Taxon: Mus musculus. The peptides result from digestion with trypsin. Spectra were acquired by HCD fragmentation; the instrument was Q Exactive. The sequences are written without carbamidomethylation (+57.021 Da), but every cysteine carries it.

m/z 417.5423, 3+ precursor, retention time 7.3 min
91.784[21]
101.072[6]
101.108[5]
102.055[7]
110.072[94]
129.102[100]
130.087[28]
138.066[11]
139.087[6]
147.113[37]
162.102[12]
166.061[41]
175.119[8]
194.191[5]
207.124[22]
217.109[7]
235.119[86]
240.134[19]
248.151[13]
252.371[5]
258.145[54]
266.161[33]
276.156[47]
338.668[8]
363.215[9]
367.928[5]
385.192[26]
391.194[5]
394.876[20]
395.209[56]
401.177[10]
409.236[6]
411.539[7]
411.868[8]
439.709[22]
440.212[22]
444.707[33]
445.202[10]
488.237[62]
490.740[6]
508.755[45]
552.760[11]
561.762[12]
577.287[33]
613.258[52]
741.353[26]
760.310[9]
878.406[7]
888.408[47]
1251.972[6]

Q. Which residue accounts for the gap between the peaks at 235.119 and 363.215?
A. Observed difference: 128.096. Matching residue: lysine (K). Residue mass: 128.095.

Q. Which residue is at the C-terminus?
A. Lysine (K).

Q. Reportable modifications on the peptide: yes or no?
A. No, none to report.

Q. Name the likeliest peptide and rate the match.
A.
- PHKPDREDEK [almost certain, 99%]

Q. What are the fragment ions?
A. [(147.11, "y1"), (276.16, "y2"), (338.67, "y5++"), (888.41, "y7"), (444.71, "y7++"), (508.76, "y8++"), (577.29, "y9++"), (385.19, "y9+++"), (235.12, "b2"), (363.22, "b3"), (488.24, "b8++"), (552.76, "b9++"), (129.10, "y1-H2O"), (130.09, "y1-NH3"), (258.15, "y2-H2O"), (217.11, "b2-H2O"), (207.12, "a2"), (411.54, "p-H2O+++"), (411.87, "p-NH3+++"), (266.16, "internal HK"), (401.18, "internal DRE"), (613.26, "internal PDRED"), (101.11, "imm K"), (102.06, "imm E"), (110.07, "imm H")]